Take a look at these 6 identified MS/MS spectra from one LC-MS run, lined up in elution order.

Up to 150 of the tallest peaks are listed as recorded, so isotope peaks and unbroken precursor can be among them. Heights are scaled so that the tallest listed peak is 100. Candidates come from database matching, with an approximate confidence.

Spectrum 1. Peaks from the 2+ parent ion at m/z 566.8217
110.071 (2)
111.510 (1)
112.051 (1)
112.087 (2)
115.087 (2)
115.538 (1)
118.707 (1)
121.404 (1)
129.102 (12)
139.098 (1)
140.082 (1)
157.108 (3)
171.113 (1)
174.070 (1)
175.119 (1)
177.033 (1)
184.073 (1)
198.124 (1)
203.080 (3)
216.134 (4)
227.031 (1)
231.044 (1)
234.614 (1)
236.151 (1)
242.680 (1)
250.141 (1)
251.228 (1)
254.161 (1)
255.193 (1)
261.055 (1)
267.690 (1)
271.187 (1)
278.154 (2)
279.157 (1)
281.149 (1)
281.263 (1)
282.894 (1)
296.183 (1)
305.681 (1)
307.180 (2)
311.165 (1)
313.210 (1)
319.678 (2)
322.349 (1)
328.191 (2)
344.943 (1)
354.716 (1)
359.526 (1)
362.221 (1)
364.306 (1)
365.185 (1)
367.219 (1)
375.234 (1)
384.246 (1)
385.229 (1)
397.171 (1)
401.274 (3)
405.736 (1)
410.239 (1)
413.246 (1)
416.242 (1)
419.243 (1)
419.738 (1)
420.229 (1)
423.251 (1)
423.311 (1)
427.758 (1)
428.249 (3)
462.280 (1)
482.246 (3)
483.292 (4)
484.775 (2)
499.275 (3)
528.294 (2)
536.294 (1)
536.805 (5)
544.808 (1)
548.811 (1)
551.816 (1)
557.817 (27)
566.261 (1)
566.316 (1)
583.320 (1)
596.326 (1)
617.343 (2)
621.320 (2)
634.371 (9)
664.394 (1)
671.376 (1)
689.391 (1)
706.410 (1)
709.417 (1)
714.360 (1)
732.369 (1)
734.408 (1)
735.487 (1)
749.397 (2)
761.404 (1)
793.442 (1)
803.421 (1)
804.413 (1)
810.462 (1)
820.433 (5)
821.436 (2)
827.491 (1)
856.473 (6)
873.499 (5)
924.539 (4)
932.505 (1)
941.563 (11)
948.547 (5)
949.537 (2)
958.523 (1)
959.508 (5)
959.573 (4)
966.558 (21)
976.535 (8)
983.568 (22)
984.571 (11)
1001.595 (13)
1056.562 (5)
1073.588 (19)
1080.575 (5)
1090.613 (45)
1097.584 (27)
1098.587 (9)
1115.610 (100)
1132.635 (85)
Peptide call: RRADRISKM (prob. 0.99)
PTMs: none; Explained intensity: 34%; Bonds covered: 7 of 8; From protein: Dedicator of cytokinesis protein 10 (DOCK10, Q96BY6); Taxon: Homo sapiens; Order not fixed by the main ion series: K8-M9
Labelled peaks: imm R-NH3 at 112.087; b4++ at 250.141; y2+ at 278.154; y2+ iso1 at 279.157; b2-NH3+ at 296.183; b2+ at 313.210; b5-NH3++ at 319.678; b5++ at 328.191; y3+ at 365.185; b3-NH3+ at 367.219; b3+ at 384.246; b7-H2O++ at 419.243; b7-NH3++ at 419.738; b7++ at 428.249; b4-NH3+ at 482.246; b8-H2O++ at 483.292; b4+ at 499.275; parent-H2O++ at 557.817; y5-NH3+ at 617.343; y5+ at 634.371; y6-NH3+ at 732.369; y6+ at 749.397; y7+ at 820.433; y7+ iso1 at 821.436; y8-H2O+ at 958.523; y8-NH3+ at 959.508; b8-NH3+ at 966.558; y8+ at 976.535; parent+ at 1132.635

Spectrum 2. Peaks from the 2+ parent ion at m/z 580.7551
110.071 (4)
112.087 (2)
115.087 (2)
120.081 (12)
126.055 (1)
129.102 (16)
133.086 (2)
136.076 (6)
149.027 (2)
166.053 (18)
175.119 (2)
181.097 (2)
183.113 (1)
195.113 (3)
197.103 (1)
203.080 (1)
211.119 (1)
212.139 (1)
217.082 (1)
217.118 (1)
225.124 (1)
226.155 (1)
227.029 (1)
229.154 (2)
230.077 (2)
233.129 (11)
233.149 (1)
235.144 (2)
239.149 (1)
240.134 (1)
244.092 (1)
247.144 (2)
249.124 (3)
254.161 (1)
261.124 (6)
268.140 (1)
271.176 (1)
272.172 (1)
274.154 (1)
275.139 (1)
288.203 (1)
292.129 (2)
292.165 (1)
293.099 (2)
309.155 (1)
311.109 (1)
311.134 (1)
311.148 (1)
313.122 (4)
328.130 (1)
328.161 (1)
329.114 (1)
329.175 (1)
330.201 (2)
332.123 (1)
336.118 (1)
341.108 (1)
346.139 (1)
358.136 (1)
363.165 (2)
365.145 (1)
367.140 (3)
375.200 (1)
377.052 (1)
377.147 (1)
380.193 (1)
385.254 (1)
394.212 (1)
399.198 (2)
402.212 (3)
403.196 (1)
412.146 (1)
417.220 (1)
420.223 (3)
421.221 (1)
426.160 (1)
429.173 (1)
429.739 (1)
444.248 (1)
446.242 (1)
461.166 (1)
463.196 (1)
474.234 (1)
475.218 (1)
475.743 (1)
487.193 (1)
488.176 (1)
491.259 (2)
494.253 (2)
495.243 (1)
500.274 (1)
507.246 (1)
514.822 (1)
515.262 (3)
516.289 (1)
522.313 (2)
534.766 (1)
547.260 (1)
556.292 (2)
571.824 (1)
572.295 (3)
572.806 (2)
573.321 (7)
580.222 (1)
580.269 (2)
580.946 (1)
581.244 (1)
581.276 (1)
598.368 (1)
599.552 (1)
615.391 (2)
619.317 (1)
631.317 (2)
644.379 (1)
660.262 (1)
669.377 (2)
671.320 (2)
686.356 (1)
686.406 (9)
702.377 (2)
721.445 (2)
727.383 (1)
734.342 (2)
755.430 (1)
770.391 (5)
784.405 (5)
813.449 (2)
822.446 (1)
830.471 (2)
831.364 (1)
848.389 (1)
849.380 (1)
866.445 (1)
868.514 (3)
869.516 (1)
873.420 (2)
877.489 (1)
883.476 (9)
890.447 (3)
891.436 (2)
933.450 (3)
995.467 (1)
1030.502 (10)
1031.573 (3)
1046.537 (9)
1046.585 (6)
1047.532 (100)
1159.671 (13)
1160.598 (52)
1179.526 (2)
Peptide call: KYQAQDNFM[+15.9949] (prob. 0.90)
PTMs: oxidation on M9; Explained intensity: 14%; Bonds covered: 7 of 8; From protein: WD40 repeat-containing protein SMU1 (SMU1, Q2TAY7); Taxon: Homo sapiens; Order not fixed by the main ion series: K1-Y2
Labelled peaks: imm F at 120.081; imm Y at 136.076; y1+ at 166.053; y2-CH4SO+ at 249.124; b2-H2O+ at 274.154; b2-NH3+ at 275.139; b2+ at 292.165; y2+ at 313.122; y3-CH4SO+ at 363.165; b3-H2O+ at 402.212; b3-NH3+ at 403.196; b3+ at 420.223; b4-NH3+ at 474.234; b4+ at 491.259; b5+ at 619.317; b6+ at 734.342; b7-NH3+ at 831.364; b7+ at 848.389; b8+ at 995.467
Likely interfering peptide: KYFAKHPRL (2+), giving y2+ at 288.203; y3+ at 385.254; y4+ at 522.313; y6+ at 721.445; y7+ at 868.514; y8+ at 1031.573

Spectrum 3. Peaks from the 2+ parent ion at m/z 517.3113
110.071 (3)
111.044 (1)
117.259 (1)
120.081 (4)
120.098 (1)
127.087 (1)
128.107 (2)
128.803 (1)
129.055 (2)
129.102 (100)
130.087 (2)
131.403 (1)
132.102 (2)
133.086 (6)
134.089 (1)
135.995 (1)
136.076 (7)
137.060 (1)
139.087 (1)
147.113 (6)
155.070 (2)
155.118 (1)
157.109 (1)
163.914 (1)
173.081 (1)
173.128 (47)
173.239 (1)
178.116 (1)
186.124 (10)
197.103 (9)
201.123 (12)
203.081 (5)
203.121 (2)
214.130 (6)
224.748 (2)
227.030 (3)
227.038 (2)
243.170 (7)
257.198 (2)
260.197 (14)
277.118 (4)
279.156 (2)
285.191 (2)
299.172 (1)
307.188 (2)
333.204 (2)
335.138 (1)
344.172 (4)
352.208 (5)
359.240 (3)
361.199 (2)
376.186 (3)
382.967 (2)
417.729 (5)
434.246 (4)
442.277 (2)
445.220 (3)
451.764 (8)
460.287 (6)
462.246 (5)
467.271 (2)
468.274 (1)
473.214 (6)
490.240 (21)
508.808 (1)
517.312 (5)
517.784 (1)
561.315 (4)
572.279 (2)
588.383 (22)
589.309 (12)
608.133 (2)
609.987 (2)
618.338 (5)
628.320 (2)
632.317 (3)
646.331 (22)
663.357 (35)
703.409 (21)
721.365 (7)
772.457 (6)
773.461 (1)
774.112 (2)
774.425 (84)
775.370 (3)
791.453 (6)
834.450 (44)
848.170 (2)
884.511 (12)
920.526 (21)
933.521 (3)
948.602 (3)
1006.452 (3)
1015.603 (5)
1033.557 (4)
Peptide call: GRFEVGKKI (prob. 0.99)
PTMs: none; Explained intensity: 34%; Bonds covered: 7 of 8; From protein: Ubiquitin-conjugating enzyme E2 J1 (UBE2J1, Q9Y385); Taxon: Homo sapiens; Order not fixed by the main ion series: G1-R2
Labelled peaks: imm F at 120.081; y1+ at 132.102; b2-NH3+ at 197.103; b2+ at 214.130; y2-NH3+ at 243.170; y2+ at 260.197; VGK internal at 285.191; a3+ at 333.204; b3-NH3+ at 344.172; b3+ at 361.199; FEV internal at 376.186; b8++ at 451.764; a4+ at 462.246; b4-NH3+ at 473.214; b4+ at 490.240; parent++ at 517.312; a5+ at 561.315; b5-NH3+ at 572.279; b5+ at 589.309; a6+ at 618.338; b6-H2O+ at 628.320; b6+ at 646.331; b7+ at 774.425; b8-H2O+ at 884.511

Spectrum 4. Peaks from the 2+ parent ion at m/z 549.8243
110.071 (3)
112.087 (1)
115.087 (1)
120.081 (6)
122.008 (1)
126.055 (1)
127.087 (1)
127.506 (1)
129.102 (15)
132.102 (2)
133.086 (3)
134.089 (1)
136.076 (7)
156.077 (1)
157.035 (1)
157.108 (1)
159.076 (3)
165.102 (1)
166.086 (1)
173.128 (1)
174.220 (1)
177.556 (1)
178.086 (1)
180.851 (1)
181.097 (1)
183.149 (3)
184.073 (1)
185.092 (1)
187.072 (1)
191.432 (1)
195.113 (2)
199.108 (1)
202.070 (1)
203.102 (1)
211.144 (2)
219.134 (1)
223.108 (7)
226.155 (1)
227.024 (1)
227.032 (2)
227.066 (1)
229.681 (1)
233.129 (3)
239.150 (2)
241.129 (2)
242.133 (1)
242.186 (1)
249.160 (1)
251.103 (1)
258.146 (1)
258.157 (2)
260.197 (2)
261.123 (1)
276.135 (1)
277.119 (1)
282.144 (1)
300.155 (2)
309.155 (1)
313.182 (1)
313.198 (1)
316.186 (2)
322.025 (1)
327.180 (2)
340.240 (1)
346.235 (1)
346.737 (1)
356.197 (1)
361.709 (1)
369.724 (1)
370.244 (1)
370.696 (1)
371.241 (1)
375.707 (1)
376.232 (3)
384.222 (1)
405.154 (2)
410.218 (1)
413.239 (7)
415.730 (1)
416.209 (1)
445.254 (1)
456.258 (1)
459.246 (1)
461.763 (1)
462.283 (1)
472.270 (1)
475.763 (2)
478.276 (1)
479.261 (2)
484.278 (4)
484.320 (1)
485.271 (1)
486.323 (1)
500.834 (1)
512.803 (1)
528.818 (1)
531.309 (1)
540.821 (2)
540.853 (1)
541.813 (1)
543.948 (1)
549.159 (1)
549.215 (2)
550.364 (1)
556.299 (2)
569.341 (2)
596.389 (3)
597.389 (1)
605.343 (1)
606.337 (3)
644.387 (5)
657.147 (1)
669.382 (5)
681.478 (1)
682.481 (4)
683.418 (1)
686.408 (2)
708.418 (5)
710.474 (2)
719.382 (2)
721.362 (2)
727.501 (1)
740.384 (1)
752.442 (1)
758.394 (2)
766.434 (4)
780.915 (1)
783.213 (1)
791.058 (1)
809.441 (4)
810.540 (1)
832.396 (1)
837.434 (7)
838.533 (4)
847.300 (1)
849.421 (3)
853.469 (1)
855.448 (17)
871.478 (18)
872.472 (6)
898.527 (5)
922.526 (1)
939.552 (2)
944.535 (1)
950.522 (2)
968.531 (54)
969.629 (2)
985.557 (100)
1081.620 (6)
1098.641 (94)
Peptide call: LPYRRPPSI (prob. 0.99)
PTMs: none; Explained intensity: 61%; Bonds covered: 7 of 8; From protein: Abl interactor 2 (ABI2, Q9NYB9); Taxon: Homo sapiens; Order not fixed by the main ion series: Y3-R4
Labelled peaks: imm R-NH3 at 112.087; y1+ at 132.102; imm Y at 136.076; a2+ at 183.149; PS internal at 185.092; PP internal at 195.113; b2+ at 211.144; y2+ at 219.134; PY-CO internal at 233.129; PY internal at 261.123; PPS internal at 282.144; y3+ at 316.186; b3-H2O+ at 356.197; y4+ at 413.239; b8-NH3++ at 475.763; b8++ at 484.278; parent-H2O++ at 540.821; y5+ at 569.341; b5-NH3+ at 669.382; b5+ at 686.408; y6-NH3+ at 708.418; b6-NH3+ at 766.434; y7-NH3+ at 871.478; b8-NH3+ at 950.522; y8-NH3+ at 968.531; y8+ at 985.557; parent+ at 1098.641

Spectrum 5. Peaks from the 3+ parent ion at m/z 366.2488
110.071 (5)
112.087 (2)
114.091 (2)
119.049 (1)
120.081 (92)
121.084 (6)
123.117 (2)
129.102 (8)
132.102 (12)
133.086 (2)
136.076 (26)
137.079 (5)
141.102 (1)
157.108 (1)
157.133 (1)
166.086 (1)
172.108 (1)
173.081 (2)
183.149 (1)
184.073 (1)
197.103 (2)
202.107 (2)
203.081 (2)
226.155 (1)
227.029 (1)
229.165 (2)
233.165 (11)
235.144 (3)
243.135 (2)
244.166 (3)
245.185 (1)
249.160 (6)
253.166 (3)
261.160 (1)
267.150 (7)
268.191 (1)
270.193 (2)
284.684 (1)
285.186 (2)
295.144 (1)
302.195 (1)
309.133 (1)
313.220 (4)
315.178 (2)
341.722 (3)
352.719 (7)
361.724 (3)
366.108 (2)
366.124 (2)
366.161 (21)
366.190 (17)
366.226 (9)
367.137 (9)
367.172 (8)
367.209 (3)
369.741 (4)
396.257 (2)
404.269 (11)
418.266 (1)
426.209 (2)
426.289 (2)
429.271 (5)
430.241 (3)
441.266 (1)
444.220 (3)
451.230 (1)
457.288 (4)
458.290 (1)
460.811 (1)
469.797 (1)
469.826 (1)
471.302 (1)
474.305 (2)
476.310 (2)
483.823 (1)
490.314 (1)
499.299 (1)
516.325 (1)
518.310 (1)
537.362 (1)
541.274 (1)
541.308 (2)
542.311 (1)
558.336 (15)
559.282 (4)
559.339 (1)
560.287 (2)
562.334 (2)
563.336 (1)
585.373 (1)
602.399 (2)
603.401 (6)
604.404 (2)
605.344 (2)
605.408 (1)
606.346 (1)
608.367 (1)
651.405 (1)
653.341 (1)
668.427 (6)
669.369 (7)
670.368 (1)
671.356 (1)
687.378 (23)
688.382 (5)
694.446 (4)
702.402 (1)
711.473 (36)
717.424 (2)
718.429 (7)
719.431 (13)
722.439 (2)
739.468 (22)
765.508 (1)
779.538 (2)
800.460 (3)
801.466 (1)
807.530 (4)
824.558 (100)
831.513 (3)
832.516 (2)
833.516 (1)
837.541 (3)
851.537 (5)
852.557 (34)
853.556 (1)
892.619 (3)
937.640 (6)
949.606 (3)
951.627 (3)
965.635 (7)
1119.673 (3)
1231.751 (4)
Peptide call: RRLKNAIII (prob. 0.90)
PTMs: none; Explained intensity: 33%; Bonds covered: 6 of 8; From protein: Ubiquitin-protein ligase E3C (UBE3C, Q15386); Taxon: Homo sapiens; Order not fixed by the main ion series: K4-N5
Labelled peaks: imm R-NH3 at 112.087; y1-H2O+ at 114.091; y1+ at 132.102; b2++ at 157.108; y2+ at 245.185; b6-NH3++ at 361.724; b7-NH3++ at 418.266; b3+ at 426.289; b4-NH3+ at 537.362; b5-NH3+ at 651.405; b5+ at 668.427; a6+ at 711.473; b6-NH3+ at 722.439; b6+ at 739.468; a7+ at 824.558; b7+ at 852.557; b7+ iso1 at 853.556; a8+ at 937.640; b8+ at 965.635

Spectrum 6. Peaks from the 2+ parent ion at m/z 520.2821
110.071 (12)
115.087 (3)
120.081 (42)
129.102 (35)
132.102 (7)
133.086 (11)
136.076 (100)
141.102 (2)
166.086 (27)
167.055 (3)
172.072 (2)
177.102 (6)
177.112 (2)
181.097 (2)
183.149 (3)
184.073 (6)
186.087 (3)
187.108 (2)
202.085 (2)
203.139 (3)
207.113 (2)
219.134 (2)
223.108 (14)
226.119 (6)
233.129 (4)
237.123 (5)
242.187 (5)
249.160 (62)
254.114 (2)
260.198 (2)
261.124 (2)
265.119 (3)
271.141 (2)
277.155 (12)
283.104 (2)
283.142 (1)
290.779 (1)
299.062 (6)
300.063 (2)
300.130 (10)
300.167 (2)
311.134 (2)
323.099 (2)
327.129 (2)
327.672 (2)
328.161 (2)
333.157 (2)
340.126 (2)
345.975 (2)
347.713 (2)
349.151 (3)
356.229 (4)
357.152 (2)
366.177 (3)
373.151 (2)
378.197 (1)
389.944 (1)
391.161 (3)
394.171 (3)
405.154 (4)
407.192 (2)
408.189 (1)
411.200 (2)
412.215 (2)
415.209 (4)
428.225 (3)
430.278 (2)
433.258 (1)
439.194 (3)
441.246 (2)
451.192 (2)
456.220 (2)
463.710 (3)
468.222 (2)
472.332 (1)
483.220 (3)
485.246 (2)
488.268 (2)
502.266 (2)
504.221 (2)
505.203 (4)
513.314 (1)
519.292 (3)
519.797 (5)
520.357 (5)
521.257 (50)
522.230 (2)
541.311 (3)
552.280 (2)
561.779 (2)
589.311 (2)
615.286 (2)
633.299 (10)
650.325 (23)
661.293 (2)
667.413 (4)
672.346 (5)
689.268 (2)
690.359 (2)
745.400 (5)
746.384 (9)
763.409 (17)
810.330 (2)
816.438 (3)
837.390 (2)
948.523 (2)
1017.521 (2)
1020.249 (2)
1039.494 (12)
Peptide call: LYIKNGQGF (prob. 0.99)
PTMs: none; Explained intensity: 52%; Bonds covered: 6 of 8; Order not fixed by the main ion series: L1-Y2, G6-Q7
Labelled peaks: imm F at 120.081; imm Y at 136.076; y1+ at 166.086; NG internal at 172.072; GQ internal at 186.087; y2+ at 223.108; IK internal at 242.187; a2+ at 249.160; b2+ at 277.155; NGQ internal at 300.130; KNG internal at 300.167; y3-H2O+ at 333.157; IKN internal at 356.229; NGQG internal at 357.152; y4-NH3+ at 391.161; y4+ at 408.189; KNGQ internal at 428.225; y5-NH3+ at 505.203; YIKN internal at 519.292; y5+ at 522.230; y6-NH3+ at 633.299; y6+ at 650.325; y7-NH3+ at 746.384; y7+ at 763.409

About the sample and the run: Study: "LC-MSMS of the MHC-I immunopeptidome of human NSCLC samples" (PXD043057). Sample from Homo sapiens. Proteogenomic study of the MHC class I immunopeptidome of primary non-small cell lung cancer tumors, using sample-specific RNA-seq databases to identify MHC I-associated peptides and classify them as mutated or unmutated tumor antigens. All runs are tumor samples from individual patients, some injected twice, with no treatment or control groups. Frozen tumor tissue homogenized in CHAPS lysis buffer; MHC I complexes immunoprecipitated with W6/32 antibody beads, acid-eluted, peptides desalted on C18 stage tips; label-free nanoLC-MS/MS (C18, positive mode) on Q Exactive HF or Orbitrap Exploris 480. Sample conditions: material: lung tumor tissue; clinical group: non-small cell lung carcinoma; extract: MHC class I immunoprecipitation (W6/32), eluted peptides. There was no protease digestion in this experiment.